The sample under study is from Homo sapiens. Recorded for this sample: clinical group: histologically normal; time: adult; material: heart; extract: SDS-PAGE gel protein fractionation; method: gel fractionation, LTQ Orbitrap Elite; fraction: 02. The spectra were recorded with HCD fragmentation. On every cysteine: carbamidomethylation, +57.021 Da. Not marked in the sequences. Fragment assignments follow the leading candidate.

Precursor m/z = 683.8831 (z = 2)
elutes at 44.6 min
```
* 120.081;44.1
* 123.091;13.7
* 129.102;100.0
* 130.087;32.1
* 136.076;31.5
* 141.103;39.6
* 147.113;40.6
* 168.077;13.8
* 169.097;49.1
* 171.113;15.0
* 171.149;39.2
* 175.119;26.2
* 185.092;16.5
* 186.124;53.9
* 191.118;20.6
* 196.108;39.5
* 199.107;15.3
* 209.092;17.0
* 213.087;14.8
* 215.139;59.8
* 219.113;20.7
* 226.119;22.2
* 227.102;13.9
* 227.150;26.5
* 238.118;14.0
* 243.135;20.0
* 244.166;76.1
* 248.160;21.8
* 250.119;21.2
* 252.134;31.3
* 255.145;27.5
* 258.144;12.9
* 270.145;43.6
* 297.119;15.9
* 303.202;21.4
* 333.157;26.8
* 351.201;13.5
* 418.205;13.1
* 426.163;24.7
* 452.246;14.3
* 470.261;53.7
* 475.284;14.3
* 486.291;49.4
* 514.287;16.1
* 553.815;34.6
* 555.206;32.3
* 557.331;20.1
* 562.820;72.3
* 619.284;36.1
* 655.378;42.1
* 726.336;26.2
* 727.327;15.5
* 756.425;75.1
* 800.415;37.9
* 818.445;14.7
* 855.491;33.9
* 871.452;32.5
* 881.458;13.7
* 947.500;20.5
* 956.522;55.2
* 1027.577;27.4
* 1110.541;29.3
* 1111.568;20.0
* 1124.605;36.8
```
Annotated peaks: 147.113 [y1], 244.166 [y2], 470.261 [y4], 655.378 [y6], 756.425 [y7], 855.491 [y8], 1027.577 [y10], 514.287 [y10++], 562.820 [y11++], 243.135 [b2], 129.102 [y1-H2O], 130.087 [y1-NH3], 452.246 [y4-H2O], 553.815 [y11-H2O++], 215.139 [a2], 252.134 [PAT-H2O internal], 258.144 [VTG internal], 270.145 [PAT internal]
Peptide: ELPATVTGKPEPK
Probability correct: 99%
Molecular formula: C61H103N15O20 | Monoisotopic mass: 1365.7504 Da | Explained intensity: 40% | Organism: Homo sapiens | Neutral mass: 1365.752 Da